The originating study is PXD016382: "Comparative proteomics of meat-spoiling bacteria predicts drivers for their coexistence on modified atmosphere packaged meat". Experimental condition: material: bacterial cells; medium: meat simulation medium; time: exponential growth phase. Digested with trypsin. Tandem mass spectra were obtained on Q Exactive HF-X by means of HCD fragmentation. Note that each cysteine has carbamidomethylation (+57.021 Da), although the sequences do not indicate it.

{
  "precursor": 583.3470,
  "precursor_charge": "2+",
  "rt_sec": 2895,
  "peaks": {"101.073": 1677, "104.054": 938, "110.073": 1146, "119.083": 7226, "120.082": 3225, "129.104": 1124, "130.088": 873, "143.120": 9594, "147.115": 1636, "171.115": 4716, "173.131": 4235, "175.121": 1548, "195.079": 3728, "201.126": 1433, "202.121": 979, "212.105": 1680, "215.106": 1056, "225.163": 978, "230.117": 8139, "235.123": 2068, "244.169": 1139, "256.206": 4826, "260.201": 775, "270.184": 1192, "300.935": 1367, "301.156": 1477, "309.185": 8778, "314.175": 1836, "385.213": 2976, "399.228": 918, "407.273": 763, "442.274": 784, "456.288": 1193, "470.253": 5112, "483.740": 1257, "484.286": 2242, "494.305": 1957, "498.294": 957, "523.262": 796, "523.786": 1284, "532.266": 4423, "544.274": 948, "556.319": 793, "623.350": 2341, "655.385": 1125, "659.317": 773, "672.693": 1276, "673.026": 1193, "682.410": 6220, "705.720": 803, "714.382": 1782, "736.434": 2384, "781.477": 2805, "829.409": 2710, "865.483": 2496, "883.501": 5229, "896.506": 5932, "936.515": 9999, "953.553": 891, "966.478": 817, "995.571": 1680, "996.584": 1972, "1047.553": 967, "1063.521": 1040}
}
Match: GLVDVVIGTHR (confidence 99%)
Mods: none
Molecular formula: C51H88N16O15
Cleavages seen: 6 of 10
Source protein: Transcription-repair-coupling factor (mfd, A0AAW9JMN0)
Location: 723-733
Species: Carnobacterium maltaromaticum
Residues whose order the peaks leave open: G1-L2, V6-I7, G8-H10
Peak identities:
- Imm-H, 110.073
- a2+, 143.120
- b2+, 171.115
- y1+, 175.121
- b3+, 270.184
- int(VDV), 314.175
- b4+, 385.213
- a5+, 456.288
- y4+, 470.253
- b5+, 484.286
- y9++, 498.294
- y6+, 682.410
- y7+, 781.477
- y8+, 896.506
- y9+, 995.571
Further peaks fit a co-eluting peptide: TQAEIESFIK, charge 2, m/z 583.32; its peaks: y1+ 147.115, b2+ 230.117, y2+ 260.201, b3+ 301.156, y3+ 407.273, y4+ 494.305, y5+ 623.350, y6+ 736.434, y7+ 865.483, y8+ 936.515